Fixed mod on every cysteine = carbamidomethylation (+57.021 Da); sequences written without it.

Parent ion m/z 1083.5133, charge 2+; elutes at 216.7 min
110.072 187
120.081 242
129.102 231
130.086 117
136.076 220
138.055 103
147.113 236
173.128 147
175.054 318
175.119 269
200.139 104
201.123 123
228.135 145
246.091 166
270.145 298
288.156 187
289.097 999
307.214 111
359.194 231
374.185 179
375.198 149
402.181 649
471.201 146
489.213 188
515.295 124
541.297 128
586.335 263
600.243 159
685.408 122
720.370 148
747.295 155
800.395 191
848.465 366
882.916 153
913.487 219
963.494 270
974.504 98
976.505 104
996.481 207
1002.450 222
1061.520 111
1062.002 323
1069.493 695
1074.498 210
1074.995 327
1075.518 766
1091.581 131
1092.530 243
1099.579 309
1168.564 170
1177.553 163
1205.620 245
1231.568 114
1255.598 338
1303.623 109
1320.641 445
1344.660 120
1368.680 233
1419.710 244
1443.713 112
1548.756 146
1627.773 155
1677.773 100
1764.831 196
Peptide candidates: {"(+43.01)-MNLSEEVDLEDYVARPDK": "near certain"}
Modified residues: carbamylation on the N-terminus
Chemical formula: C91H144N24O35S
Matched intensity: 58%
Cleavages seen: 16 of 17
Measured neutral mass: 2165.012 Da
Assigned peaks: y1-H2O at 129.10; y1-NH3 at 130.09; imm. Y at 136.08; y1 at 147.11; int(LS-CO) at 173.13; b1 at 175.05; int(NL-CO) at 200.14; int(LS) at 201.12; int(NL) at 228.14; b2 at 289.10; y3 at 359.19; a3 at 374.19; b3 at 402.18; b4-H2O at 471.20; b4 at 489.21; y4 at 515.30; y5 at 586.34; b5-H2O at 600.24; y6 at 685.41; b6 at 747.30; y7 at 848.47; y15^2 at 882.92; y8 at 963.49; y17^2 at 996.48; parent-NH3^2 at 1075.00; y9-NH3 at 1075.52; y9 at 1092.53; y10 at 1205.62; y11-NH3 at 1303.62; y11 at 1320.64; y12 at 1419.71; y13 at 1548.76; y15 at 1764.83

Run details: Source species: Homo sapiens. Experimental condition: material: cell line; strain: SNU119. Peptides were generated by digestion with trypsin. Note that fragmentation was by HCD.